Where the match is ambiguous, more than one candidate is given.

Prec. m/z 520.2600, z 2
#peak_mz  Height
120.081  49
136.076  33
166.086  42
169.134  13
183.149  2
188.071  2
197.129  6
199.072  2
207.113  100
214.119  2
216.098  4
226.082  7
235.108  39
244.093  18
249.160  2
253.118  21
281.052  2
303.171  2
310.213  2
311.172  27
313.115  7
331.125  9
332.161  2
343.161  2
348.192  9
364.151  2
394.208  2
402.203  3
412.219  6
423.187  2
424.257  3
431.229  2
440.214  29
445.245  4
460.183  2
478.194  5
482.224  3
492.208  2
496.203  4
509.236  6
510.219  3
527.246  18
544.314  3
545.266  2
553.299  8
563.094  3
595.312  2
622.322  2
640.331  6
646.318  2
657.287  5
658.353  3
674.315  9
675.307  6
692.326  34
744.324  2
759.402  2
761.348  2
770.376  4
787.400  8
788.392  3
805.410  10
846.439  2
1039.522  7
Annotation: a2 207.113; imm(F) 120.081; y1 166.086; b2 235.108; y6 692.326; imm(Y) 136.076; PVNE internal 440.214; PVN internal 311.172; y2 253.118; PVNES internal 527.246; NE internal 244.093; PV-CO internal 169.134; y7 805.410; b3 348.192; NES internal 331.125; y6-H2O 674.315; b7 787.400; NE-H2O internal 226.082; NES-H2O internal 313.115; PV internal 197.129; y4-H2O 478.194; NE-CO internal 216.098; y4 496.203; b7-NH3 770.376; b4 445.245; b5 544.314; b6 658.353; LPVN internal 424.257; LPV internal 310.213; a7 759.402; VNE internal 343.161; y3-H2O 364.151; VN internal 214.119
Top hit: AYLPVNESF
Probability: 99%
Mods: none
Chemical formula: C49H70N10O15
Calculated mass: 1038.5022 Da
Mass error: +3.1 ppm
Explained intensity: 85%
Protein match: Elongation factor 2 (EEF2, P13639)
Protein positions: 786-794
Protein's organism: Homo sapiens
Residues whose order the peaks leave open: A1-Y2

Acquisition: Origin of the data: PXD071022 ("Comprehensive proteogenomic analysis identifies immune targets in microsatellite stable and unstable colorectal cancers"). Sample origin: Homo sapiens. The sample: material: primary tumor tissue (sigmoid colon); clinical group: colon adenocarcinoma; extract: HLA class I peptides (W6/32 immunoprecipitation). The workflow contained no protease digestion step. The spectra were recorded on Orbitrap Ascend.